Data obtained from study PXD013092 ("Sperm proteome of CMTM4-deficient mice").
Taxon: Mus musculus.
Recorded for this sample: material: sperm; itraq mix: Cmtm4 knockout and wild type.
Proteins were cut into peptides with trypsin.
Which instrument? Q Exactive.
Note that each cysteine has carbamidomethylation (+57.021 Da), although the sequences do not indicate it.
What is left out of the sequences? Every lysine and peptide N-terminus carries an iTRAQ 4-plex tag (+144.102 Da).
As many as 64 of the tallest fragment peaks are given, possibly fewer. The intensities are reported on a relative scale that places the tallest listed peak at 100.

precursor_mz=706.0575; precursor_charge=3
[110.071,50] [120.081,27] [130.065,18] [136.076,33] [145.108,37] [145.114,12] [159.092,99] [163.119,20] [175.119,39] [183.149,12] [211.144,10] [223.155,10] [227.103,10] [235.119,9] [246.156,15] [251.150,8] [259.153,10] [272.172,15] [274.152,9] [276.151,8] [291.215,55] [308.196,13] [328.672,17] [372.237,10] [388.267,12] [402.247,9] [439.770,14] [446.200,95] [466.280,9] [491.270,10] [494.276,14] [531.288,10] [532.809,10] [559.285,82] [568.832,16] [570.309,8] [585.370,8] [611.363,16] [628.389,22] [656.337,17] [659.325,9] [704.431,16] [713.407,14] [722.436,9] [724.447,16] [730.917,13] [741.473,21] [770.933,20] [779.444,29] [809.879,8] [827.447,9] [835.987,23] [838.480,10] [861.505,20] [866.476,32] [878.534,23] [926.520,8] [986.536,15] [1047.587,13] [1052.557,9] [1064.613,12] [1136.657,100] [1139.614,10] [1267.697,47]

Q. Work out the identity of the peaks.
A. immonium W at 159.092 | b(3) at 446.200 | b(4) at 559.285 | immonium H at 110.071 | y(1) at 175.119 | intact tag at 145.108 | b(7) at 866.476 | y(12)²⁺ at 779.444 | y(7) at 878.534 | y(13)²⁺ at 835.987 | y(5) at 628.389 | y(6) at 741.473 | y(12)-NH3²⁺ at 770.933 | y(7)-NH3 at 861.505 | b(5) at 656.337 | y(6)-NH3 at 724.447 | y(5)-NH3 at 611.363 | a(1) at 246.156 | y(2) at 272.172 | y(7)²⁺ at 439.770 | int. PPLW at 494.276 | y(11)²⁺ at 730.917 | y(8)-NH3 at 1047.587 | int. LPP at 308.196 | y(8) at 1064.613 | int. LP-CO at 183.149 | a(4) at 531.288 | int. HI-CO at 223.155 | int. LP at 211.144 | y(8)²⁺ at 532.809 | a(7) at 838.480 | b(1) at 274.152 | b(8) at 1052.557 | int. HI at 251.150

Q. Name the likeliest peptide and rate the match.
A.
1) EGDLPPLWWHIVTRPR - 99%